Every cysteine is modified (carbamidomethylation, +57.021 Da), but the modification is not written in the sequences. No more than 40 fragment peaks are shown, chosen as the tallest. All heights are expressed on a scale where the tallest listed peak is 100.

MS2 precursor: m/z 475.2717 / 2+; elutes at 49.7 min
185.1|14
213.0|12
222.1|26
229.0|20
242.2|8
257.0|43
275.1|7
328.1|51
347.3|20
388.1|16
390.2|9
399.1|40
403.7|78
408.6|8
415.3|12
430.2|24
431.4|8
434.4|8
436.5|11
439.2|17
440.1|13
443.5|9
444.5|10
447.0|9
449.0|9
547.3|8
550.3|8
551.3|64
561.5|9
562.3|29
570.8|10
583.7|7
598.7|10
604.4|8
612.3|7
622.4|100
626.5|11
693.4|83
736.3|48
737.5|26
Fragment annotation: a2 229.0; b2 257.0; y2 275.1; b3 328.1; y6^2 347.3; y3 388.1; b4 399.1; y7^2 403.7; y4 551.3; b5 562.3; y5-H2O 604.4; y5 622.4; y6 693.4
Proposed peptides:
  (+27.99)-DIAAYIKK - 0.90
Modified residues: formylation on the N-terminus; Elemental formula: C44H72N10O13; Calculated monoisotopic mass: 948.5280 Da; Intensity explained: 62%; Cleavages seen: 6 of 7; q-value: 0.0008; From protein: Dynein light chain 2, cytoplasmic (Dynll2, Q9D0M5); Residues: 37-44

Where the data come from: The study's record names Mus musculus and Rattus norvegicus. The sample: material: brain membrane fraction; treatment: affinity purification with anti-GBRA1; method: Orbitrap Elite, CID top10. Enzyme: trypsin. Fragments were measured at unit resolution, so match them within 0.5 m/z.